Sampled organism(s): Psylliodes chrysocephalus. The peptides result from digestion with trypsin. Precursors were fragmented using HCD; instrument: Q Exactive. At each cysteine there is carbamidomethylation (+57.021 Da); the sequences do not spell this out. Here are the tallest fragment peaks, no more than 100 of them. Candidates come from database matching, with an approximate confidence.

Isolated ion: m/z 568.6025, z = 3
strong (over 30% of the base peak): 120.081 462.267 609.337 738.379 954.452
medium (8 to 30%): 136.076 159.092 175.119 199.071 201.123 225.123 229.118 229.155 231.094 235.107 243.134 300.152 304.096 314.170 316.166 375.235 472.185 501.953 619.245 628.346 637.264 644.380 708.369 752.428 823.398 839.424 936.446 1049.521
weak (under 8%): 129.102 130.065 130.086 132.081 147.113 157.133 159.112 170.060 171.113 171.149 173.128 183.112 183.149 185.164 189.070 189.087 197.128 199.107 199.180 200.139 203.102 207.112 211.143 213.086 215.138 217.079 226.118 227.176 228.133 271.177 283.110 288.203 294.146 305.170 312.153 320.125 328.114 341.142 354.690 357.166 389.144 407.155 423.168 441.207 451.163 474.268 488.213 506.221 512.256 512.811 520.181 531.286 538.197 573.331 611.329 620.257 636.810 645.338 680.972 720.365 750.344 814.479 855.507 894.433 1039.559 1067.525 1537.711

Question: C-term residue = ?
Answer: Arginine, symbol R.

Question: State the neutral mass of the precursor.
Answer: Subtract 1.00728 from the m/z and multiply the result by 3: 1702.786 Da.

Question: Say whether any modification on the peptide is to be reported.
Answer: Negative.

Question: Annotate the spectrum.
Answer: 175.119 [y1], 288.203 [y2], 375.235 [y3], 462.267 [y4], 609.337 [y5], 305.170 [y5(2+)], 738.379 [y6], 839.424 [y7], 954.452 [y8], 189.070 [b2], 304.096 [b3], 451.163 [b4], 538.197 [b5], 637.264 [b6], 750.344 [b7], 271.177 [y2-NH3], 720.365 [y6-H2O], 936.446 [y8-H2O], 1049.521 [y9-H2O], 520.181 [b5-H2O], 423.168 [a4], 173.128 [internal SI-CO], 183.112 [internal SI-H2O], 201.123 [internal SI], 207.112 [internal FS-CO], 229.118 [internal ID], 235.107 [internal FS], 320.125 [internal GDF], 407.155 [internal GDFS], 120.081 [immonium F]

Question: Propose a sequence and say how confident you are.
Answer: MGDFSVIDTEFSSIR
Confidence: 0.99
Other candidates: none in contention

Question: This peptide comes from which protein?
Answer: SHSP domain-containing protein (PSYICH_LOCUS2266, A0A9P0CE44), residues 13 to 27.